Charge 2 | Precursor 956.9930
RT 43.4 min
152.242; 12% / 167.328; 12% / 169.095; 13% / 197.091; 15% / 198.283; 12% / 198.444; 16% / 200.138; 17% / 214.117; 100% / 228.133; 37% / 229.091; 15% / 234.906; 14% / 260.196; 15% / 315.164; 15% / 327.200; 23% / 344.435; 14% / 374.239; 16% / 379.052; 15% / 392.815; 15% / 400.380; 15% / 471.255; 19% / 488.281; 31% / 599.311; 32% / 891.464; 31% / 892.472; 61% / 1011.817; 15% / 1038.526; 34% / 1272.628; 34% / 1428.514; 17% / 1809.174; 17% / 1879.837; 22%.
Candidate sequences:
1) VNINSLSFFFQQNNLK, probability 99%
Molecular formula: C88H133N23O25
Theoretical neutral mass: 1911.9843 Da
Error: -6.7 ppm
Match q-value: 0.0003
Protein match: AsmA family protein (Fjoh_1548, A5FJN3)
Position in protein: 231-246
Organism: Flavobacterium johnsoniae
Residues whose order the peaks leave open: V1-N2, N4-L6, S7-F8, F10-Q12, L15-K16
Ions assigned: 197.091: b2-NH3, 200.138: internal NI-CO, 214.117: b2, 228.133: internal NI, 229.091: internal NN, 260.196: y2, 315.164: internal INS, 327.200: b3, 374.239: y3, 471.255: y4-NH3, 488.281: y4, 599.311: y5-NH3, 891.464: y7, 1038.526: y8, 1272.628: y10

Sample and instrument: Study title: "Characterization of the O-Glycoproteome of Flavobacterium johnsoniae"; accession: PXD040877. Source organism: Flavobacterium johnsoniae UW101. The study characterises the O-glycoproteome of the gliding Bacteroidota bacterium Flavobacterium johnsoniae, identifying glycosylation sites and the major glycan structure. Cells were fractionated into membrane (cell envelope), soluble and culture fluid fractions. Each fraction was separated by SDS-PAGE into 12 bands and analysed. Protease used: trypsin. Mass spectrometer used: Orbitrap Fusion Lumos.